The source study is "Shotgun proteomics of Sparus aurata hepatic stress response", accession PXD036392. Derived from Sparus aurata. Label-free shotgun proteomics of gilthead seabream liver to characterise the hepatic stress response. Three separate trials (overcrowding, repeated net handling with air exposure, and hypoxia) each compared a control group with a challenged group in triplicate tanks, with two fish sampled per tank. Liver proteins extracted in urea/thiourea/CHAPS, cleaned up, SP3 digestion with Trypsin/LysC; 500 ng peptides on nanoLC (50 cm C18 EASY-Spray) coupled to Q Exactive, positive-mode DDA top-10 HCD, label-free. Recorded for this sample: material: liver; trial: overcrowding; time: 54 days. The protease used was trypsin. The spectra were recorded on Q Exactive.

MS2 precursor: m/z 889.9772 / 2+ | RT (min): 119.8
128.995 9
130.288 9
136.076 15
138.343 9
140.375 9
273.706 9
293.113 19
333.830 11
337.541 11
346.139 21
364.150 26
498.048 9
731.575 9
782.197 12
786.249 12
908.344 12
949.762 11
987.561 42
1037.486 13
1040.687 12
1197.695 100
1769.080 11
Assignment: EYAAFPLPFIRPETK 90%
Mods: none | Chemical formula: C86H127N19O22 | Calculated monoisotopic mass: 1777.9403 Da | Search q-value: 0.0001 | From protein: Glycine cleavage system P protein (GLDC, A0A671UIU6) | Location: 980-994 | Species: Sparus aurata | Neutral mass: 1777.940 Da
Peak annotations:
imm Y: 136.076
b2: 293.113
b3-H2O: 346.139
b3: 364.150
y8: 987.561
y10: 1197.695